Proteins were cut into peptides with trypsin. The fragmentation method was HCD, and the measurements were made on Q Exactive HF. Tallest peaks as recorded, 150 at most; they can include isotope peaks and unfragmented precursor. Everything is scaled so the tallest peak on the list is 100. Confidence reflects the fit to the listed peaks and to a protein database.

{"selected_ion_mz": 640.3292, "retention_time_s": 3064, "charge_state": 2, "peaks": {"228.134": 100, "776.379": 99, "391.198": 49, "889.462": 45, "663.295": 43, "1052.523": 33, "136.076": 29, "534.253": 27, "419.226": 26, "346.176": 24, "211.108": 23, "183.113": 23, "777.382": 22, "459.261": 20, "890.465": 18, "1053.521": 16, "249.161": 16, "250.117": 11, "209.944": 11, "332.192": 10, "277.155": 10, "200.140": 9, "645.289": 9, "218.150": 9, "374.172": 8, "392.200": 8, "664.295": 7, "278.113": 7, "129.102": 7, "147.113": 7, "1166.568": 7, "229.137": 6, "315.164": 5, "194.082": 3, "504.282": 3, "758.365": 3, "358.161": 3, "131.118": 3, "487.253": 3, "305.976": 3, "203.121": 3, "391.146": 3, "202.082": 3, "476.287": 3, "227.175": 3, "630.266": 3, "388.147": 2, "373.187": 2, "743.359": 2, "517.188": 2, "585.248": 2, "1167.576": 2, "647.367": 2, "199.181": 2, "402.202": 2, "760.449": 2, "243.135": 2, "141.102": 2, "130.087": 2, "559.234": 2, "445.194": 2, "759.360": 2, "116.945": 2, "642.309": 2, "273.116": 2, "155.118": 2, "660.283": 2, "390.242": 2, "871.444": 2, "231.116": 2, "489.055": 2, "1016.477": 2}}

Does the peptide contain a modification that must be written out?
None.

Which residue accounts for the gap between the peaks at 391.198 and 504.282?
The gap equals 113.084 and corresponds to leucine or isoleucine (L/I), which has a residue mass of 113.084.

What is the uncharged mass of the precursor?
The expression (m/z − 1.00728) × 2 evaluates to 1278.644 Da.

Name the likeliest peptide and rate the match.
LNYLLEDSNAK
Estimated confidence: 99%

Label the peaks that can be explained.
{"228.134": "b2", "776.379": "y7", "391.198": "b3", "889.462": "y8", "663.295": "y6", "1052.523": "y9", "136.076": "immonium Y", "534.253": "y5", "419.226": "y4", "211.108": "b2-17", "777.382": "y7 13C", "890.465": "y8 13C", "1053.521": "y9 13C", "249.161": "int YL-28", "250.117": "int NY-28", "332.192": "y3", "277.155": "int YL", "200.140": "a2", "645.289": "y6-18", "218.150": "y2", "374.172": "b3-17", "392.200": "b3 13C", "664.295": "y6 13C", "278.113": "int NY", "129.102": "y1-18", "147.113": "y1", "1166.568": "y10", "229.137": "b2 13C", "315.164": "y3-17", "504.282": "b4", "758.365": "y7-18", "358.161": "int LED", "487.253": "b4-17", "202.082": "int SN", "476.287": "a4", "227.175": "int LL", "388.147": "int DSNA", "373.187": "b3-18", "1167.576": "y10 13C", "199.181": "int LL-28", "402.202": "y4-17", "243.135": "int LE", "130.087": "y1-17", "445.194": "int LEDS"}

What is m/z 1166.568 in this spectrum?
For m/z 1166.568, the assignment is y10: the last 10 residues (NYLLEDSNAK), charge 1+.

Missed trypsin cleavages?
No site was missed.

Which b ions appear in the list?
b2, b3 and b4.

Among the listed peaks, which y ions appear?
y1, y2, y3, y4, y5, y6, y7, y8, y9 and y10.